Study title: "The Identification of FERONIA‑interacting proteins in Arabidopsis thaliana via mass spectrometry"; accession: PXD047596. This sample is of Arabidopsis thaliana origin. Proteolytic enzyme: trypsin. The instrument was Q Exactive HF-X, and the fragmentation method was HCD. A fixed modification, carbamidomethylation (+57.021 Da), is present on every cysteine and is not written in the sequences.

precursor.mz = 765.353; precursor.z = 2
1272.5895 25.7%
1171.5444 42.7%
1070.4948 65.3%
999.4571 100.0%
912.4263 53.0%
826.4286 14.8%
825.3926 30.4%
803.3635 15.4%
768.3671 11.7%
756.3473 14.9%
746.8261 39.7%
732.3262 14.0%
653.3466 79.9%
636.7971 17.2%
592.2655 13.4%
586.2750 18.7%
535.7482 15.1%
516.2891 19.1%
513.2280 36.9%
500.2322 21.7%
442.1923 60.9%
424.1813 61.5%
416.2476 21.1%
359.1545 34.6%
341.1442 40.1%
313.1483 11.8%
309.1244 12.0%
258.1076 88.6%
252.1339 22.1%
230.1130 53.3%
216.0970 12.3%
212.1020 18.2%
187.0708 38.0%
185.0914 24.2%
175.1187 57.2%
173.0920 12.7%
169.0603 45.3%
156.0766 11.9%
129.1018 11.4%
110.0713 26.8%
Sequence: (ac)-SGATTASSGDHNNLR - near certain, 99%
Modified residues: acetylation on the N-terminus | Molecular formula: C59H96N22O26 | Calculated monoisotopic mass: 1528.6866 Da | Intensity explained: 77% | Bond coverage: 11 of 14 | Measured neutral mass: 1528.691 Da | Order not shown by the fragments: S1-G2, N12-L14
Explained peaks: {"110.0713": "immonium H", "169.0603": "b2-H2O", "173.0920": "int. AT", "175.1187": "y1", "187.0708": "b2", "230.1130": "a3", "258.1076": "b3", "341.1442": "b4-H2O", "359.1545": "b4", "442.1923": "b5-H2O", "500.2322": "y9++", "513.2280": "b6-H2O", "516.2891": "y4", "535.7482": "y10++", "586.2750": "y11++", "636.7971": "y12++", "653.3466": "y5", "756.3473": "parent-H2O++", "768.3671": "y6", "825.3926": "y7", "912.4263": "y8", "999.4571": "y9", "1070.4948": "y10", "1171.5444": "y11", "1272.5895": "y12"}